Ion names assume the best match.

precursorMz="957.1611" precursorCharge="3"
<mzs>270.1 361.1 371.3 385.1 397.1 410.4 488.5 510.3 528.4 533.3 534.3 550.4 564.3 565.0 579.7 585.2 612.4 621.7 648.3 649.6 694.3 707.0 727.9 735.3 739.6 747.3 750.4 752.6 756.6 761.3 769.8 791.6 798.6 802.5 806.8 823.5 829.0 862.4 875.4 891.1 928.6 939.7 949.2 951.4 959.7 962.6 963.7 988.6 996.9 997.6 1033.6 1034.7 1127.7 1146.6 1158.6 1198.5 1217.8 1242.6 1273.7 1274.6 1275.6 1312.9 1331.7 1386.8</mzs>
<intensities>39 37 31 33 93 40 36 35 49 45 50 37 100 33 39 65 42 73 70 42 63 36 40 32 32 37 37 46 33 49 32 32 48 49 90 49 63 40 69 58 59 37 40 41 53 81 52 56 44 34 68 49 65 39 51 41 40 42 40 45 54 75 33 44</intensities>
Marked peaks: 361.1 (y3), 533.3 (y5), 648.3 (y6), 761.3 (y7), 875.4 (y8), 962.6 (y9), 1033.6 (y10), 1146.6 (y11), 1217.8 (y12), 1274.6 (y13), 1331.7 (y14), 1127.7 (b11), 564.3 (b11(2+)), 769.8 (b15(2+)), 862.4 (b18(2+)), 798.6 (b16(2+) or b8), 951.4 (p-H2O(3+)), 963.7 (y9+i), 1034.7 (y10+i)
Possible identities:
* IEAAASRVDDVIAVQGGALASNLDTAGER (almost certain, 99%)
Elemental formula: C119H201N37O45; Calculated monoisotopic mass: 2868.4577 Da; Bond coverage: 12 of 28; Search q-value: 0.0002; Observed mass: 2868.461 Da; Residues the ladder does not order: I1-V11, I12-Q15, T25-A26, G27-R29

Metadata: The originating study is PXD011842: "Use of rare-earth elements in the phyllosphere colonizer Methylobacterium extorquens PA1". The sample derives from Methylorubrum extorquens PA1. Sample details: strain: PA1; material: bacterial cells. The proteins had been digested by trypsin. Acquired on Orbitrap Fusion with HCD. Fragment tolerance: 0.5 m/z.